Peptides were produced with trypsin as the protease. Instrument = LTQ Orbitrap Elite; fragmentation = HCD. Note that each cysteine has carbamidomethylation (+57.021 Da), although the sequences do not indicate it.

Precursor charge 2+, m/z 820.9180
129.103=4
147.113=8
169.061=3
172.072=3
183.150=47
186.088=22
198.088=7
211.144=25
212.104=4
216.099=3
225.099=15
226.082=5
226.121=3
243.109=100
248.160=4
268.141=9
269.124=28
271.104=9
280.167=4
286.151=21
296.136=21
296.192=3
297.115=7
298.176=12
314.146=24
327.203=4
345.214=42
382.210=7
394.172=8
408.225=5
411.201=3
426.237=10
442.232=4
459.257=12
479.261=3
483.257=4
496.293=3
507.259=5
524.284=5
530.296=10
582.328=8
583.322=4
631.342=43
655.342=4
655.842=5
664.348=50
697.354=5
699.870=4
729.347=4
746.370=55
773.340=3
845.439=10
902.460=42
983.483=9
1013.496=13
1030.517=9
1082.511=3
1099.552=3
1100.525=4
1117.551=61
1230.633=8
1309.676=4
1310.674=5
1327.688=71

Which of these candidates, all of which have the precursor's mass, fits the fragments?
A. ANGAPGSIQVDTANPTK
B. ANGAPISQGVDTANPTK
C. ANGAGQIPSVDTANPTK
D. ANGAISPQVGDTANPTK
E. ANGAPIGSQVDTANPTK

Answer: B (ANGAPISQGVDTANPTK).

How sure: 98%
Explained peaks:
147.11  y1 +K
248.16  y2 +T
345.21  y3 +P
459.26  y4 +N
530.30  y5 +A
631.34  y6 +T
746.37  y7 +D
845.44  y8 +V
902.46  y9 +G
1030.52  y10 +Q
1117.55  y11 +S
1230.63  y12 +I
1327.69  y13 +P
664.35  y13^2
699.87  y14^2 +A
186.09  b2 +AN
243.11  b3 +G
314.15  b4 +A
411.20  b5 +P
524.28  b6 +I
129.10  y1-H2O
327.20  y3-H2O
442.23  y4-NH3
729.35  y7-NH3
1013.50  y10-NH3
1100.53  y11-NH3
1309.68  y13-H2O
655.34  y13-H2O^2
169.06  b2-NH3
225.10  b3-H2O
226.08  b3-NH3
296.14  b4-H2O
394.17  b5-NH3
507.26  b6-NH3
286.15  a4
496.29  a6
172.07  internal NG
183.15  internal PI-CO
198.09  internal SQ-H2O
211.14  internal PI
212.10  internal NP
216.10  internal SQ
226.12  internal GAP
280.17  internal PIS-H2O
298.18  internal PIS
426.24  internal PISQ
483.26  internal PISQG
582.33  internal PISQGV
655.84  y13-H2O^2 iso1
1310.67  y13-H2O iso1